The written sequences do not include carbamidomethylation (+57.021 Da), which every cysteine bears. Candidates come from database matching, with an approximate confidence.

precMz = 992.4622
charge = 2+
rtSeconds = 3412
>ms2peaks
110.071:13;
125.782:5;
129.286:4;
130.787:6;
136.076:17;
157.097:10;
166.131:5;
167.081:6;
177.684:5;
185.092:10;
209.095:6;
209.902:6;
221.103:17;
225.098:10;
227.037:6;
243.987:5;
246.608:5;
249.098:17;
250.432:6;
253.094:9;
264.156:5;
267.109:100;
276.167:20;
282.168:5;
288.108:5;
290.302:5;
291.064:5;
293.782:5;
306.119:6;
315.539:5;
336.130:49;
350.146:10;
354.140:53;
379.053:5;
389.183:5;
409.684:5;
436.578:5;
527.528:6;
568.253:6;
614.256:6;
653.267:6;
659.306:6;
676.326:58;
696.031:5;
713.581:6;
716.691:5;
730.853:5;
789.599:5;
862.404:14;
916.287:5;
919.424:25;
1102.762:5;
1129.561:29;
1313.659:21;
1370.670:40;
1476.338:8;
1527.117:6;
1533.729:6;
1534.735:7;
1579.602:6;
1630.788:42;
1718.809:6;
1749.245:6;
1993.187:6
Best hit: EHSPYGPSPLGWPSSETR (likely); alternatively Q(+0.98)HSPYGPSPLGWPSSETR (long shot)
The evidence is split between these peptides.
Measured neutral mass: 1982.910 Da
Matched peaks under the best match: 267.109 -> b2, 676.326 -> y6, 354.140 -> b3, 336.130 -> b3-H2O, 1630.788 -> y15, 1370.670 -> y13, 1129.561 -> y10, 919.424 -> y8, 1313.659 -> y12, 276.167 -> y2, 249.098 -> b2-H2O, 136.076 -> imm(Y), 862.404 -> y7, 110.071 -> imm(H), 225.098 -> int(HS), 157.097 -> int(SP-CO), 185.092 -> int(SP), 1534.735 -> y14 13C, 1533.729 -> y14, 167.081 -> int(SP-H2O), 659.306 -> y6-NH3, 653.267 -> b6-H2O, 614.256 -> b5

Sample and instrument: This one is from Homo sapiens. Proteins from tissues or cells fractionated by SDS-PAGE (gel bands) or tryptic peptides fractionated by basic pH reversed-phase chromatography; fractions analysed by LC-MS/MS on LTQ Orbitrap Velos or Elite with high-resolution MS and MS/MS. Sample conditions: clinical group: histologically normal; time: adult; material: liver; extract: basic reversed-phase peptide fractionation; method: basic reversed-phase fractionation, LTQ Orbitrap Elite; fraction: 22. The protease here was trypsin. Fragmentation | HCD.